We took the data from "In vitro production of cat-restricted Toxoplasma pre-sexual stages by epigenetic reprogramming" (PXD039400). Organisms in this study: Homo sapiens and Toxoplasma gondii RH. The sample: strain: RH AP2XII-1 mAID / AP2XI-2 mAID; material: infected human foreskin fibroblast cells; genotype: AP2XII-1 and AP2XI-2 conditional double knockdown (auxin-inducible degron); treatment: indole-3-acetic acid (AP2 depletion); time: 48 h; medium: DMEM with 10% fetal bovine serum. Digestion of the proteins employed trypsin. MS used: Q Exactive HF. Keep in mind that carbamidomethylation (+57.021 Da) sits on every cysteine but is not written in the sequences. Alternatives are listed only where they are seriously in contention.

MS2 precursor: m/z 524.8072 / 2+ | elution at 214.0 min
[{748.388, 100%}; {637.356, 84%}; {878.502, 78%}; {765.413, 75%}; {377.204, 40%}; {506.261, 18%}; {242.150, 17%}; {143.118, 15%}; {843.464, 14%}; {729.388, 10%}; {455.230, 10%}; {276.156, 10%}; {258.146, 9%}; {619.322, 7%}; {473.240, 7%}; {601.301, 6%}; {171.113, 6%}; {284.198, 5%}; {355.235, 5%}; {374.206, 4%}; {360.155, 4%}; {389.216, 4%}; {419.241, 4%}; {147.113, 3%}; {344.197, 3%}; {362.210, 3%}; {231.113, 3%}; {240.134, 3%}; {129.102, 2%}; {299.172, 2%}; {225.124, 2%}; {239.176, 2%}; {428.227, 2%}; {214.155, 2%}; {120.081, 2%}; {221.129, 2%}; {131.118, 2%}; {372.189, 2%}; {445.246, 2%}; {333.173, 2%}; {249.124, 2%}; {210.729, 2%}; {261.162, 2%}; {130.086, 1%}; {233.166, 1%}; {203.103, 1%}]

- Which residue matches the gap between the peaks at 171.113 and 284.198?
  Gap 113.085: leucine or isoleucine (L/I), residue mass 113.084.

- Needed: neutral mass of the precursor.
  In daltons, 1047.600, from (m/z − 1.00728) × 2.

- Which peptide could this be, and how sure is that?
  - GLLQLFTEK (near certain)

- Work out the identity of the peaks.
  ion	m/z
y1	147.113
y2	276.156
y3	377.204
y5	637.356
y6	765.413
y7	878.502
b2	171.113
b3	284.198
y1-H2O	129.102
y1-NH3	130.086
y2-H2O	258.146
y4-H2O	506.261
y6-NH3	748.388
y6-H2O++	374.206
a2	143.118
internal LQ-CO	214.155
internal FT-CO	221.129
internal FT-H2O	231.113
internal LF-CO	233.166
internal LQ	242.150
internal FT	249.124
internal LF	261.162
internal LFT-H2O	344.197
internal LLQ	355.235
internal LFT	362.210
internal QLF	389.216
imm(F)	120.081

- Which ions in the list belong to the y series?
  y1, y2, y3, y5, y6 and y7.

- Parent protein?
  Dense granule protein DG32 (BN1205_054660, B9Q183, Toxoplasma gondii), residues 146 to 154.